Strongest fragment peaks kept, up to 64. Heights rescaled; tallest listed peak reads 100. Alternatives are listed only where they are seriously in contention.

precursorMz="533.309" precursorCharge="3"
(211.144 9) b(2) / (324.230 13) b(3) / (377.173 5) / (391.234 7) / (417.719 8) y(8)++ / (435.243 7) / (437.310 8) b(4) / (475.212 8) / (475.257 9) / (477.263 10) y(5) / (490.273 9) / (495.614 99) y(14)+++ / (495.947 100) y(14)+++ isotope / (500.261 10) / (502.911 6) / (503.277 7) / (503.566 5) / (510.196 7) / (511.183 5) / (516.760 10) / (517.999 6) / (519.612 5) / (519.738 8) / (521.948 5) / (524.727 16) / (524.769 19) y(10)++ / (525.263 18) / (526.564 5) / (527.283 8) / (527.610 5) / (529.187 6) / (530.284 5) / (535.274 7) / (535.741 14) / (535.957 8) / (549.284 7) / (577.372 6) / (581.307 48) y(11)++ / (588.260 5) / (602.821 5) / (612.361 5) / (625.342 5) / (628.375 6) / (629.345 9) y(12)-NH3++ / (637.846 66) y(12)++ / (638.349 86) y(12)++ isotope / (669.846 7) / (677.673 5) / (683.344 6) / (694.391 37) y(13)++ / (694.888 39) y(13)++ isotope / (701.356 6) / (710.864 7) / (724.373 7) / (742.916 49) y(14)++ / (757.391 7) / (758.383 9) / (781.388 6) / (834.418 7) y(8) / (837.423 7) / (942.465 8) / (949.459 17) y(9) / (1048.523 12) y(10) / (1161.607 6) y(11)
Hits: {"IPILLVDNDKGSVSK": "99%"}
PTMs: none; Monoisotopic mass: 1596.9087 Da; Explained intensity: 66%; Cleavages seen: 8 of 14; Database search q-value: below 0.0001; Order taken from the database: N8-K10, G11-K15

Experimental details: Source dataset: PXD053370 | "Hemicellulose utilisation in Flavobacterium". The sample was prepared from Flavobacterium sp. F52. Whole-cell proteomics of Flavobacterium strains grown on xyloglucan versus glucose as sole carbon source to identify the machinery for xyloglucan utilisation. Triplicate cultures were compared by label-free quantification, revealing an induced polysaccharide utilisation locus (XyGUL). Recorded for this sample: strain: DSM2064 (UW101); material: whole cells; medium: minimal A medium with xyloglucan. Proteolytic enzyme: trypsin. Recorded on Orbitrap Fusion.